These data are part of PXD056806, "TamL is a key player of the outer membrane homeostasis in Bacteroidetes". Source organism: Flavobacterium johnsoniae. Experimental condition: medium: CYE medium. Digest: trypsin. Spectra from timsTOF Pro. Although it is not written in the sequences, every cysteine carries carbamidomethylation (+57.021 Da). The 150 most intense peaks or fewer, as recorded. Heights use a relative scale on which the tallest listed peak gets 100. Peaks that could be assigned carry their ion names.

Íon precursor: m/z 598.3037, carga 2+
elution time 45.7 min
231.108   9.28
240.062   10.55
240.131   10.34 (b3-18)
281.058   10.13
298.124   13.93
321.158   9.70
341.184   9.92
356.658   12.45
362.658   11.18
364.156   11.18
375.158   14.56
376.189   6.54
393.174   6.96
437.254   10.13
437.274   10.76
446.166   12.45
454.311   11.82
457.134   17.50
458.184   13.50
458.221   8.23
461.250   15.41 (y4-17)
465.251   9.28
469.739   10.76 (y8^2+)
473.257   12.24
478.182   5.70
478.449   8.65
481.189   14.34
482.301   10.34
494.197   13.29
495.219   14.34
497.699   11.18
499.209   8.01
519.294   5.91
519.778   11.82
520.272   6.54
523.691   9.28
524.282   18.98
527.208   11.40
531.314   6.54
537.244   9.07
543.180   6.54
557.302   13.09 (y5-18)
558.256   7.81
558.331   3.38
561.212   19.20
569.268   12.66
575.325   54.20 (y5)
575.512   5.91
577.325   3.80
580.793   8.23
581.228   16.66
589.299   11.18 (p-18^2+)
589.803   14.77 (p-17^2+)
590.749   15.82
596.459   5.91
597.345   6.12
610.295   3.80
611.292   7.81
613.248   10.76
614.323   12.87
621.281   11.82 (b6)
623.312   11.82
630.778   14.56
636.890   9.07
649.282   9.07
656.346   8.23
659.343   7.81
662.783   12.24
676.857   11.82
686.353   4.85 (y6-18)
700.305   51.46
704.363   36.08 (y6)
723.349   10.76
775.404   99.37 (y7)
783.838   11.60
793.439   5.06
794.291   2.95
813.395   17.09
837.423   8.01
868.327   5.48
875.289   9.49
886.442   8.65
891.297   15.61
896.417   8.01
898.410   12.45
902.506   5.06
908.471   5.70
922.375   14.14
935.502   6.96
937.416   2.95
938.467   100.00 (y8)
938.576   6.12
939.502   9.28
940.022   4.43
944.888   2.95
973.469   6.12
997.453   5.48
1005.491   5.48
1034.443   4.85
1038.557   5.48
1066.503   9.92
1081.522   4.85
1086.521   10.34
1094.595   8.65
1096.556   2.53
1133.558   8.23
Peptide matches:
1. TGVYAEPSMLK - 90%
PTMs: none | Calculated mass: 1194.5955 Da | Precursor error: -2.2 ppm | Matched intensity: 29% | Cleavages seen: 4 of 10 | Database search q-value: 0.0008 | Order taken from the database: T1-V3, P7-K11